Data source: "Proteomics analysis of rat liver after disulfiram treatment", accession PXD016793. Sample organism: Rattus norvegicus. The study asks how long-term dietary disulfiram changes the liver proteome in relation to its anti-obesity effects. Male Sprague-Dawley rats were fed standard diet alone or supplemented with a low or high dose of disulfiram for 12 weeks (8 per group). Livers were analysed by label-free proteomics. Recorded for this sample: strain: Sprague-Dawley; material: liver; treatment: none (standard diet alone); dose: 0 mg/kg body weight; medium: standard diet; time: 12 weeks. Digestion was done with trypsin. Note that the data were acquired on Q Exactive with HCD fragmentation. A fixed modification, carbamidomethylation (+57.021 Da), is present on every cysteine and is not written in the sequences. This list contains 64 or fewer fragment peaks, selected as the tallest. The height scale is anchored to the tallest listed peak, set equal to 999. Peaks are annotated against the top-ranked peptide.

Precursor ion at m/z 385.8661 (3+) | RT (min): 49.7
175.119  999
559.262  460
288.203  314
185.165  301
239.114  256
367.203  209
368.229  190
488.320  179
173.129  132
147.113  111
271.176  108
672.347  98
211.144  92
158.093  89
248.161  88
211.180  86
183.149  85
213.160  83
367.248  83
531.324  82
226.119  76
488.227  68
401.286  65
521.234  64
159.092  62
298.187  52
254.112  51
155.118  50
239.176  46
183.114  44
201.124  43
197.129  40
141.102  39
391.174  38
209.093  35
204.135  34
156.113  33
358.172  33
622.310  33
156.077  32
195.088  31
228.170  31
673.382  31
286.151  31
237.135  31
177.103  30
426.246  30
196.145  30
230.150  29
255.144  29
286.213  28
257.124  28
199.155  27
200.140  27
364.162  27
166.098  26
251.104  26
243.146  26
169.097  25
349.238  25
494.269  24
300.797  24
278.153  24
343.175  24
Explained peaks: 175.12: y1 +R | 288.20: y2 +I | 401.29: y3 +I | 488.32: y4 +S | 243.15: b2 +NK | 358.17: b3 +D | 521.23: b4 +Y | 158.09: y1-NH3 | 271.18: y2-NH3 | 226.12: b2-NH3
Rank 1: NKDYM(+15.99)SIIR - 0.99
PTMs: oxidation on M5
Theoretical neutral mass: 1154.5754 Da
Mass error: +0.9 ppm
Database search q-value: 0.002
Species: Rattus norvegicus
Precursor neutral mass: 1154.576 Da